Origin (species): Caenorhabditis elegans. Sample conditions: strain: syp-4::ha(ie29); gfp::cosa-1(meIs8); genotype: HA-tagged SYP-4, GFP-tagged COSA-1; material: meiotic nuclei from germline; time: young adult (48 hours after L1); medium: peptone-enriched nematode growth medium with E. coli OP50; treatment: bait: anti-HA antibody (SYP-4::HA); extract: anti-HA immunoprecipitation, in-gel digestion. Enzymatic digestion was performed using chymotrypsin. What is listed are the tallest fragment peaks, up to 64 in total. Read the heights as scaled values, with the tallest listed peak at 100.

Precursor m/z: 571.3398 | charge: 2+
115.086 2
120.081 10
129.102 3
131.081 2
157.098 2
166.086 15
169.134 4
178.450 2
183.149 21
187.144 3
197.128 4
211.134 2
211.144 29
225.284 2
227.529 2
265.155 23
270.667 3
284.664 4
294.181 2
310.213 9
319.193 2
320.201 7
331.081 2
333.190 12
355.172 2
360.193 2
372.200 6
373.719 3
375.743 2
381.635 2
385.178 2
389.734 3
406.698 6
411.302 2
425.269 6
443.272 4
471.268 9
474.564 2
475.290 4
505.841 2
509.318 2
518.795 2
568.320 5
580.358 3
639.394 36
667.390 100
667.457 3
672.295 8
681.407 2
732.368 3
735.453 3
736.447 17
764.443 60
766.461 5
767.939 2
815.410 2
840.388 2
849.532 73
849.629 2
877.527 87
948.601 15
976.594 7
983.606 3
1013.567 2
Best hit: SAGRVPVPIVF - 0.99
Molecular formula: C54H88N14O13 | Calculated monoisotopic mass: 1140.6655 Da | Intensity explained: 83% | Cleavages seen: 8 of 10 | Protein: Pyruvate dehydrogenase E1 component subunit beta, mitochondrial (pdhb-1, O44451) | Protein positions: 126-136 | Taxon: Caenorhabditis elegans | Precursor neutral mass: 1140.665 Da | Termini: one end was not made by the enzyme | Order taken from the database: S1-A2, G3-R4
Fragment ions: 120.081 [imm F] | 131.081 [a2+] | 166.086 [y1+] | 169.134 [int(VP-CO)] | 183.149 [int(PI-CO)] | 197.128 [int(VP)] | 211.144 [int(PI)] | 265.155 [y2+] | 284.664 [b6++] | 294.181 [int(PVP)] | 310.213 [int(VPI)] | 355.172 [b4-NH3+] | 372.200 [b4+] | 373.719 [b8-H2O++] | 443.272 [a5+] | 471.268 [b5+] | 475.290 [y4+] | 568.320 [b6+] | 639.394 [a7+] | 667.390 [b7+] | 736.447 [a8+] | 764.443 [b8+] | 849.532 [a9+] | 877.527 [b9+] | 948.601 [a10+] | 976.594 [b10+] | 983.606 [y9+]